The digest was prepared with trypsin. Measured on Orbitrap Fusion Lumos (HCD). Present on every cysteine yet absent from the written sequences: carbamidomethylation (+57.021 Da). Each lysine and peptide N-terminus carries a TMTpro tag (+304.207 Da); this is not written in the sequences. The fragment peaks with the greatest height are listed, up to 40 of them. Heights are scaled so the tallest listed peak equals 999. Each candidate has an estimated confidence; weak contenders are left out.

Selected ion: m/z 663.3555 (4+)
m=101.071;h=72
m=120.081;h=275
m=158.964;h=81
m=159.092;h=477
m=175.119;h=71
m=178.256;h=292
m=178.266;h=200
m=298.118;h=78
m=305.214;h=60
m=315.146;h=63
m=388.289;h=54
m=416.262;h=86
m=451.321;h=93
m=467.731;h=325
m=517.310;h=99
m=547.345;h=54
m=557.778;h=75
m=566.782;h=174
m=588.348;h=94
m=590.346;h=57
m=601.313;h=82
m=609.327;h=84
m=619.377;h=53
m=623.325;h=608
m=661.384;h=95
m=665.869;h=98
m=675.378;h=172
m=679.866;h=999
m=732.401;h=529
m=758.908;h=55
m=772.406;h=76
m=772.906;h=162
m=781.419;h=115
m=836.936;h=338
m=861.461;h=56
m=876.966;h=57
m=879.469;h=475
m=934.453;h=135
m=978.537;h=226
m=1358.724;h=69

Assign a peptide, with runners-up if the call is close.
1. NRDEDPTLLWQVFGSATGLAR [99%]

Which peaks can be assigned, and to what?
101.071 imm Q; 120.081 imm F; 159.092 imm W; 175.119 y1; 305.214 intact tag; 315.146 internal WQ; 416.262 y4; 467.731 b5++; 517.310 y5; 557.778 b7-H2O++; 566.782 b7++; 588.348 y6; 623.325 b8++; 675.378 y7; 679.866 b9++; 732.401 y8; 772.906 b10++; 836.936 b11++; 861.461 y9-H2O; 879.469 y9; 934.453 b5; 978.537 y10; 1358.724 b9

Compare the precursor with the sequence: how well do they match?
m/z (calc) = 663.3532; error = +3.5 ppm.

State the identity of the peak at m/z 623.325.
Peak at m/z 623.325, assigned b8++: the first 8 residues (NRDEDPTL), charge 2+.

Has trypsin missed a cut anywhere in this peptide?
The missed-cleavage count is 1, with no cut after R2.

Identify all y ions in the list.
y1, y4, y5, y6, y7, y8, y9 and y10.